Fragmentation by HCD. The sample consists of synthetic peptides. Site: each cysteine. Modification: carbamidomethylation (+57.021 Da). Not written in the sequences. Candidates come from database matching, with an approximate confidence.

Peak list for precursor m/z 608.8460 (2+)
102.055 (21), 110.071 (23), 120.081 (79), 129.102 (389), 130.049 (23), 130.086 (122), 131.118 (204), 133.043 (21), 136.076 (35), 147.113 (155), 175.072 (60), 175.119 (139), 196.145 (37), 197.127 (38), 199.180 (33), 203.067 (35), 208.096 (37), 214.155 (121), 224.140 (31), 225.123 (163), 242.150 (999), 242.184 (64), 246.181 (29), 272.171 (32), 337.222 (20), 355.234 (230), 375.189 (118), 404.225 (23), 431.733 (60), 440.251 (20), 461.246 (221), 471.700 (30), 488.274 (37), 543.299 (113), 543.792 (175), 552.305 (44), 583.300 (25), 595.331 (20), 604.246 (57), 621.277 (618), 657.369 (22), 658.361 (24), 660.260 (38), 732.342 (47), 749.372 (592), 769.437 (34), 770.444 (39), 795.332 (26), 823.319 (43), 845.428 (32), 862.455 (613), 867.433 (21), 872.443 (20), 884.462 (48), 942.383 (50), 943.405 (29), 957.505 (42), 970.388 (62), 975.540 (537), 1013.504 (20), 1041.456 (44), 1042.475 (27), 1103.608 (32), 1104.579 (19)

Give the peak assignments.
175.119 [y1] | 404.225 [y4] | 461.246 [y5] | 621.277 [y6] | 749.372 [y7] | 375.189 [y7 2+] | 862.455 [y8] | 431.733 [y8 2+] | 975.540 [y9] | 488.274 [y9 2+] | 1103.608 [y10] | 552.305 [y10 2+] | 242.150 [b2] | 355.234 [b3] | 604.246 [y6-NH3] | 732.342 [y7-NH3] | 845.428 [y8-NH3] | 543.299 [y10-H2O 2+] | 543.792 [y10-NH3 2+] | 224.140 [b2-H2O] | 225.123 [b2-NH3] | 337.222 [b3-H2O] | 214.155 [a2] | 242.184 [int. LK] | 133.043 [Imm-C(cam)]

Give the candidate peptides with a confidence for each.
IQILKCGGTAR
Confidence in the match: 99%
Other contenders: none found

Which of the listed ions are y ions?
y1, y4, y5, y6, y7, y8, y9 and y10.

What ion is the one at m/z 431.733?
m/z 431.733 represents y8 2+, namely the last 8 residues (LKCGGTAR), charge 2+.

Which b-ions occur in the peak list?
b2 and b3.

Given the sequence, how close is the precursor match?
The expected m/z is 608.8452, making the error +1.4 ppm.